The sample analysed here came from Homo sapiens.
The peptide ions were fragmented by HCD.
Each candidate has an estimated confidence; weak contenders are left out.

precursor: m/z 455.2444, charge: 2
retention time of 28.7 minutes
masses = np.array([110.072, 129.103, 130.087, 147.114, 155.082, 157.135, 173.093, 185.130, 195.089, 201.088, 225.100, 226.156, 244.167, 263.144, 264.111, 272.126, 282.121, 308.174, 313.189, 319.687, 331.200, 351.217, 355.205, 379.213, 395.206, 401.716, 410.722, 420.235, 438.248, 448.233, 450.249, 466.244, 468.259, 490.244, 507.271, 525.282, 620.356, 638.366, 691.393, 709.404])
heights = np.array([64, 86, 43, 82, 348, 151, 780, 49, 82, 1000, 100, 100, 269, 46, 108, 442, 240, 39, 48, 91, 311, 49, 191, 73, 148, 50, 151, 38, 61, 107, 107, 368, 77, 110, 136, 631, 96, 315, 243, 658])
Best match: AEALGHSPK
Chance of being right: 0.99
Could also be: nothing close
Share of listed intensity explained: 86%
Backbone bonds with an ion: 7 of 8
Protein match: Interferon regulatory factor 2-binding protein 1 (IRF2BP1, Q8IU81)
Residues: 430-438
Protein's organism: Homo sapiens
Measured neutral mass: 908.474 Da
Order taken from the database: A1-E2
Peak identities:
| m/z | ion |
|---|---|
| 147.114 | y1 +K |
| 244.167 | y2 +P |
| 331.200 | y3 +S |
| 468.259 | y4 +H |
| 525.282 | y5 +G |
| 263.144 | y5^2+ |
| 638.366 | y6 +L |
| 319.687 | y6^2+ |
| 709.404 | y7 +A |
| 355.205 | y7^2+ |
| 201.088 | b2 +AE |
| 272.126 | b3 +A |
| 129.103 | y1-18 |
| 130.087 | y1-17 |
| 226.156 | y2-18 |
| 313.189 | y3-18 |
| 450.249 | y4-18 |
| 507.271 | y5-18 |
| 620.356 | y6-18 |
| 691.393 | y7-18 |
| 410.722 | y8-18^2+ |
| 173.093 | a2 |
| 157.135 | AL-28 internal |
| 185.130 | AL internal |
| 195.089 | GH internal |
| 225.100 | HS internal |
| 264.111 | GHS-18 internal |
| 282.121 | GHS internal |
| 308.174 | LGH internal |
| 379.213 | ALGH internal |
| 395.206 | LGHS internal |
| 110.072 | imm H |